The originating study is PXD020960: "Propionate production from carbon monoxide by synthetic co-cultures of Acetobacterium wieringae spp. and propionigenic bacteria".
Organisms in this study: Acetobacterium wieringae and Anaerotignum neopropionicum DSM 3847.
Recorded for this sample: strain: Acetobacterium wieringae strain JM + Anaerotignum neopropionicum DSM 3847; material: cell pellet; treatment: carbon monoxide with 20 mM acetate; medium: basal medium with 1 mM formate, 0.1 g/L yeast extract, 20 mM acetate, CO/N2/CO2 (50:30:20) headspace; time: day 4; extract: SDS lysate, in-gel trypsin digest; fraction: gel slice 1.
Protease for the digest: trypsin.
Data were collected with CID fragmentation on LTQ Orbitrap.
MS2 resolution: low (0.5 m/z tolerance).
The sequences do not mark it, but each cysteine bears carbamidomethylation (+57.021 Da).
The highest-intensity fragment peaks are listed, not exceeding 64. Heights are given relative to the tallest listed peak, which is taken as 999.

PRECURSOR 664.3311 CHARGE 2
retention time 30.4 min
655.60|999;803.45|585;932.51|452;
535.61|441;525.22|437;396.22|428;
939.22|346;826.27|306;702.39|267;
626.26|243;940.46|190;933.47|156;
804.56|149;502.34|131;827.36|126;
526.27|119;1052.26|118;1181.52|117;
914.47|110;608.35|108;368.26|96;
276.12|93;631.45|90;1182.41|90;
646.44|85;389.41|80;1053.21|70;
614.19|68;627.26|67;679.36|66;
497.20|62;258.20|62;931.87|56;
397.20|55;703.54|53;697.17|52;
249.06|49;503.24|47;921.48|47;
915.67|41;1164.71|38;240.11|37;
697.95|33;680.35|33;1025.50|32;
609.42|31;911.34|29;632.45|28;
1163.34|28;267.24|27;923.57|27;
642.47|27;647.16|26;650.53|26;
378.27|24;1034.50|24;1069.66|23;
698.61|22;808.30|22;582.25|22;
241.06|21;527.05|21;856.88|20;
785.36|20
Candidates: {"(pyro)-QFHETAELLEK": "high"}
Precursor mass error: +1.6 ppm
Share of listed intensity explained: 84%
Bonds covered: 9 of 10
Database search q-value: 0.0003
Observed mass: 1326.648 Da
Matched peaks:
  258.20 y2-H2O
  276.12 y2
  368.26 a3
  378.27 b3-H2O
  389.41 y3
  396.22 b3
  397.20 b3 13C
  497.20 a4
  502.34 y4
  503.24 y4 13C
  525.22 b4
  526.27 b4 13C
  535.61 y9 2+
  626.26 b5
  627.26 b5 13C
  631.45 y5
  632.45 y5 13C
  655.60 precursor-H2O 2+
  679.36 b6-H2O
  697.17 b6
  702.39 y6
  703.54 y6 13C
  785.36 y7-H2O
  803.45 y7
  804.56 y7 13C
  808.30 b7-H2O
  826.27 b7
  827.36 b7 13C
  914.47 y8-H2O
  915.67 y8-H2O 13C
  921.48 b8-H2O
  932.51 y8
  933.47 y8 13C
  939.22 b8
  1034.50 b9-H2O
  1069.66 y9
  1181.52 b10
  1182.41 b10 13C